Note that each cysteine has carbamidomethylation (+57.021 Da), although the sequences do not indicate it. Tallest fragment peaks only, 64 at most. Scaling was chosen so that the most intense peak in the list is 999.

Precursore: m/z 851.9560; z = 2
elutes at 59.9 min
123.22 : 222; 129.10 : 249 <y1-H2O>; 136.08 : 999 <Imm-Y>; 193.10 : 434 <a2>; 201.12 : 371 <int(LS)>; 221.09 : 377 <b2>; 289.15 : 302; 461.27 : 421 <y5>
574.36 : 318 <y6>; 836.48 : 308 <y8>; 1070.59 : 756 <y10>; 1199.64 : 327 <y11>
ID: GYLGLEYAYVLGLSGK, 90%
PTMs: none
Calculated monoisotopic mass: 1701.8978 Da
Mass error: -0.2 ppm
Explained intensity: 90%
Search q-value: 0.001
Precursor neutral mass: 1701.897 Da
Residues the ladder does not order: G1-Y2, L3-L5, Y7-A8, Y9-V10, G12-K16

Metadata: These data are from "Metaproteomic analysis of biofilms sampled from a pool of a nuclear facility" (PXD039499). Biofilms were scraped from the walls of a nuclear facility storage pool at four locations. Each sample was analysed once by metaproteomics to identify taxa and compare the functions of the two main genera. The peptides come from proteins digested with trypsin. Data acquired on Q Exactive HF.